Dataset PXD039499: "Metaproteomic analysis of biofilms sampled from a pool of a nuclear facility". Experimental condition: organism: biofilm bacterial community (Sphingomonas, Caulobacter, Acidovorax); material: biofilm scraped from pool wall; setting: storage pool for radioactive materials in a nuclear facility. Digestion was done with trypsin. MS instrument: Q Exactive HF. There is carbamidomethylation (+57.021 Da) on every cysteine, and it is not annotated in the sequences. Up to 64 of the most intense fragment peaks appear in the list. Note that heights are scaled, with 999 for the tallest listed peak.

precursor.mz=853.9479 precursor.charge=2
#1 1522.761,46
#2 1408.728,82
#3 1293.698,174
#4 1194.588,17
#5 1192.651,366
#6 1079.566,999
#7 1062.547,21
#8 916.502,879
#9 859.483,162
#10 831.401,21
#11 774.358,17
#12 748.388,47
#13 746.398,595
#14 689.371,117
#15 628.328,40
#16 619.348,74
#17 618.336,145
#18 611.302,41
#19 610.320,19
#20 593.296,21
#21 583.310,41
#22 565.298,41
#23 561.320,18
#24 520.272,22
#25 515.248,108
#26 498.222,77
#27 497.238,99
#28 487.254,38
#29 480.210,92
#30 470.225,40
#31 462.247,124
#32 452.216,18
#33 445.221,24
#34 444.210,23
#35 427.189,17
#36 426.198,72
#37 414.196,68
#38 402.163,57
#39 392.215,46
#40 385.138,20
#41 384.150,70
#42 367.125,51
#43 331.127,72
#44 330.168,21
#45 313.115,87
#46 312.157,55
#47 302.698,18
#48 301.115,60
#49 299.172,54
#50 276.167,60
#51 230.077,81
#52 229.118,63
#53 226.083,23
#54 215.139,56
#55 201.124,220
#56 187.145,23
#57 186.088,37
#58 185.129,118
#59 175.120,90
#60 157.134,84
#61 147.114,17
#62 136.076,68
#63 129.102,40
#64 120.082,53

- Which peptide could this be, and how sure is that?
  IANDTLYGLGAGVWTR
Confidence: almost certain, 99%

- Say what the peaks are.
  y10 (1079.566) | y9 (916.502) | y7 (746.398) | y11 (1192.651) | y12 (1293.698) | y8 (859.483) | y5 (618.336) | y3 (462.247) | b2 (185.129) | y6 (689.371) | b5 (515.248) | b5-H2O (497.238) | y1 (175.120) | internal NDT-H2O (313.115) | a2 (157.134) | y13 (1408.728) | internal ND (230.077) | b5-NH3 (498.222) | internal NDT (331.127) | Imm-Y (136.076) | b4 (414.196) | internal AND (301.115) | y2 (276.167) | internal ANDT (402.163) | internal TL (215.139) | internal DTL-H2O (312.157) | b3 (299.172) | y14 (1522.761) | b6-NH3 (611.302) | b6 (628.328) | a5 (487.254) | internal AN (186.088) | y3-NH3 (445.221) | internal NDTL (444.210) | internal TL-CO (187.145) | internal DTL (330.168) | y10-NH3 (1062.547) | b8-NH3 (831.401) | b6-H2O (610.320) | y4 (561.320)